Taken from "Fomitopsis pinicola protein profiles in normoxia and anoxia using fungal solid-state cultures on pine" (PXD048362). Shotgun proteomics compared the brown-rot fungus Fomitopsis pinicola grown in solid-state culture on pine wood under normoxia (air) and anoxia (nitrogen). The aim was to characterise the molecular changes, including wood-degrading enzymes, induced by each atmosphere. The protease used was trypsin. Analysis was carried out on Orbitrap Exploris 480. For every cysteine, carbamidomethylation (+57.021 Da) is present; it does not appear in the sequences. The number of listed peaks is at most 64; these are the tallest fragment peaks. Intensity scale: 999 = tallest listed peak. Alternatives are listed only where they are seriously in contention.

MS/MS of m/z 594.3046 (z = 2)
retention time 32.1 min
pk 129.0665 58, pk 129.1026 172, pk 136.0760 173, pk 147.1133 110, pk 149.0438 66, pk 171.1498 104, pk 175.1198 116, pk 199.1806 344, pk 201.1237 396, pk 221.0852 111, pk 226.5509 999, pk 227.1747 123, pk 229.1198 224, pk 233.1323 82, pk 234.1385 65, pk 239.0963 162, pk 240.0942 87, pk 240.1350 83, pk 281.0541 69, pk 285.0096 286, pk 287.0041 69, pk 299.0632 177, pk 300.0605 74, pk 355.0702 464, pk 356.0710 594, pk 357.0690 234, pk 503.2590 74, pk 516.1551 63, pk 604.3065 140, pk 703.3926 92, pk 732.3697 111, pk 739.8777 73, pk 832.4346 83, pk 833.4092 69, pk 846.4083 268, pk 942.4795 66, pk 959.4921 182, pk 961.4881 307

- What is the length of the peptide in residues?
  It contains 10 residues.

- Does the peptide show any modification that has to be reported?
  No, none to report.

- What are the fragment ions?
  175.1198 = y1, 503.2590 = y4, 604.3065 = y5, 732.3697 = y6, 846.4083 = y7, 959.4921 = y8, 229.1198 = b2, 201.1237 = a2

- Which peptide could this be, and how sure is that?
  DILNQTAEQR 99%

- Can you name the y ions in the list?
  y1, y4, y5, y6, y7 and y8.